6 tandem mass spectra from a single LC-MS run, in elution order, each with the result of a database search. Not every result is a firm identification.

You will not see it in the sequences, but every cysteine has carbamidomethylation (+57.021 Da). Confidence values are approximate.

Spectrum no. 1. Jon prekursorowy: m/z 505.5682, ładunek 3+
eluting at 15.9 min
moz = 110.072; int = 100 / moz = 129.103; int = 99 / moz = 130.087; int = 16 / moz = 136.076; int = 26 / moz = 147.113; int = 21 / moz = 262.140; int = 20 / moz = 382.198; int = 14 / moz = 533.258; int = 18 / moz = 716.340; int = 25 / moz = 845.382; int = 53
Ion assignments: H immonium (110.072), y1-H2O (129.103), y1-NH3 (130.087), y1 (147.113), y2 (262.140), y5 (533.258), b6 (716.340), b7 (845.382)
Assignment: MVREAEEHAAEDK
Probability correct: 90%
Competing matches: none

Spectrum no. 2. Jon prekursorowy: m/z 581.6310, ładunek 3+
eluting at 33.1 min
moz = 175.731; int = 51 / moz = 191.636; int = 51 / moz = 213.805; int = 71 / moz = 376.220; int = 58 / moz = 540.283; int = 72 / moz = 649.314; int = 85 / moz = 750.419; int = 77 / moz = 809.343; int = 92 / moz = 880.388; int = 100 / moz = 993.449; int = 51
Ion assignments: y4 (376.220), b5 (540.283), y7 (649.314), b7 (750.419), y8 (809.343), y9 (880.388), y10 (993.449)
Assignment: APKDQPLIACSADGTAK
Probability correct: 90%
Competing matches: none

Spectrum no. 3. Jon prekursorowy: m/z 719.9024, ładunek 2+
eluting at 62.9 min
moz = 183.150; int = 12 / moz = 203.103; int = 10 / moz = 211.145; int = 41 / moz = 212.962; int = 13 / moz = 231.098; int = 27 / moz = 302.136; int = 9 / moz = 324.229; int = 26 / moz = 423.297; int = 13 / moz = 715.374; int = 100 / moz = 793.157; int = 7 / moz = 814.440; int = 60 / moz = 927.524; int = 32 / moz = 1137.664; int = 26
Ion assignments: internal PL-CO (183.150), a2 (203.103), internal PL (211.145), b2 (231.098), b3 (302.136), internal PLI (324.229), internal PLIV (423.297), y7 (715.374), y8 (814.440), y9 (927.524), y11 (1137.664)
Assignment: TEAPLIVPSTTGPR
Probability correct: 90%
Competing matches: none

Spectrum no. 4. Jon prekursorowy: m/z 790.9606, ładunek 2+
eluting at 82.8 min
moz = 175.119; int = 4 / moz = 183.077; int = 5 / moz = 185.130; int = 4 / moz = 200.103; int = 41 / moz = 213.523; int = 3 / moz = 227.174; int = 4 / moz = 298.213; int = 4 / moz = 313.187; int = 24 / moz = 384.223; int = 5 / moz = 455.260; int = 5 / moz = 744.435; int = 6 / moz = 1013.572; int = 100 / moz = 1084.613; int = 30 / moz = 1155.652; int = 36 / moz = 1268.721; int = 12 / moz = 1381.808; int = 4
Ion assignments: y1 (175.119), b2-NH3 (183.077), internal LA (185.130), b2 (200.103), internal LL (227.174), internal LLA (298.213), b3 (313.187), y7 (744.435), y10 (1013.572), y11 (1084.613), y12 (1155.652), y13 (1268.721), y14 (1381.808)
Assignment: AQLLAAPTAGLSAQLR
Probability correct: 90%
Competing matches: none

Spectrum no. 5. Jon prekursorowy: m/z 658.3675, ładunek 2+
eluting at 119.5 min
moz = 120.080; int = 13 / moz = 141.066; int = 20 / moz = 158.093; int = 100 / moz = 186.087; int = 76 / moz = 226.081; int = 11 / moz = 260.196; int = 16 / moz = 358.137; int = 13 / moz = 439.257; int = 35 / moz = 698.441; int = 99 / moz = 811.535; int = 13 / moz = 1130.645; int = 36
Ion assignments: F immonium (120.080), a2 (158.093), b2 (186.087), b3-NH3 (226.081), y2 (260.196), b4 (358.137), internal PLLD (439.257), y6 (698.441), y7 (811.535), y10 (1130.645)
Assignment: NAGDFLPLLDLK
Probability correct: 90%
Competing matches: none

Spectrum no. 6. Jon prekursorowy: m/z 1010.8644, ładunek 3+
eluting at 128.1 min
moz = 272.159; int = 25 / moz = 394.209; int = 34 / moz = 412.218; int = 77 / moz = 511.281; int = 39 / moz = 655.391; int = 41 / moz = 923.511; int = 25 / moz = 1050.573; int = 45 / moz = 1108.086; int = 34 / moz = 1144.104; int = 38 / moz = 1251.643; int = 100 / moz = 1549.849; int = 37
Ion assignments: b3 (272.159), b5-H2O (412.218), b6-H2O (511.281), y7 (655.391), y20++ (1050.573), y21++ (1108.086), y24++ (1251.643)
Assignment: SLAGTVSEADAALDLDLLSTRFEGPALAAR
Probability correct: 60%
Competing matches: none

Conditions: The specimen is from Microbacterium sp. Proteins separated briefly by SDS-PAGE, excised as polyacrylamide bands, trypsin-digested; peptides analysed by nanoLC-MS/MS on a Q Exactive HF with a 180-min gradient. Experimental condition: strain: Viu2A. The digesting enzyme was trypsin. Recorded on Q Exactive HF.